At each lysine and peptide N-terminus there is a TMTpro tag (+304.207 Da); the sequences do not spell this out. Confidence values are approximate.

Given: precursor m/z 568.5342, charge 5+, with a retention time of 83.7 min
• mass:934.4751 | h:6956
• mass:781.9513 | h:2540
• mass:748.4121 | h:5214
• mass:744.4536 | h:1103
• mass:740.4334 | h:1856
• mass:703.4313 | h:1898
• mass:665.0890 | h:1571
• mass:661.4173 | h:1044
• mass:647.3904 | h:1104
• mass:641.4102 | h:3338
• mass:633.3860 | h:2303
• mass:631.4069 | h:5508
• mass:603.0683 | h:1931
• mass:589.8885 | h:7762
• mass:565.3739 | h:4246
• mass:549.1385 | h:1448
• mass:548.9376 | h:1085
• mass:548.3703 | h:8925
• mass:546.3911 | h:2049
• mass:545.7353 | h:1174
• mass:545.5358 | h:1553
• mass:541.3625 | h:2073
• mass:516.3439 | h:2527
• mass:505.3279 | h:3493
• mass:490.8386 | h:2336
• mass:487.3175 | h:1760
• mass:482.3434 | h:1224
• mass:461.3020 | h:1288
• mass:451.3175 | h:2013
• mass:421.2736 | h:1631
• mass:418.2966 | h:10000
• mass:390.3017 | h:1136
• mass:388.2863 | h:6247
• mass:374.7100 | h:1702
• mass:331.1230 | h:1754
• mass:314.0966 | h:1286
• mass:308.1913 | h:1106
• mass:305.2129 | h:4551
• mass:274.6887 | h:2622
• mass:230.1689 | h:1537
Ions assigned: 451.32: y_1 +K; 548.37: y_2 +P; 274.69: y_2²⁺; 490.84: y_3²⁺ +K; 541.36: y_4²⁺ +T; 589.89: y_5²⁺ +P; 418.30: b_1 +I; 505.33: b_2 +S; 633.39: b_3 +Q; 748.41: b_4 +D; 934.48: b_6 +AD; 740.43: b_8²⁺ +LK; 631.41: y_6-H3PO4²⁺; 487.32: b_2-H2O; 781.95: b_9-H3PO4²⁺; 390.30: a_1; 548.94: precursor-H3PO4⁵⁺; 331.12: int. SQD; 546.39: int. LK; 661.42: int. DLK; 305.21: intact tag; 549.14: precursor-H3PO4⁵⁺ 13C
ID: ISQDADLKT(ph)PTKPK
Estimated confidence: almost certain, 99%
Not ruled out: none
PTMs: phosphorylation on T9
Chemical formula: C99[13C]28H217N22[15N]8O38P
Mass error: -2.2 ppm
Share of listed intensity explained: 68%
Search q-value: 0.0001
Observed mass: 2837.635 Da
Order not shown by the fragments: A5-D6, L7-K8

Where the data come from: Sample details: fraction: 7. Digestion was done with trypsin. Which fragmentation method? HCD.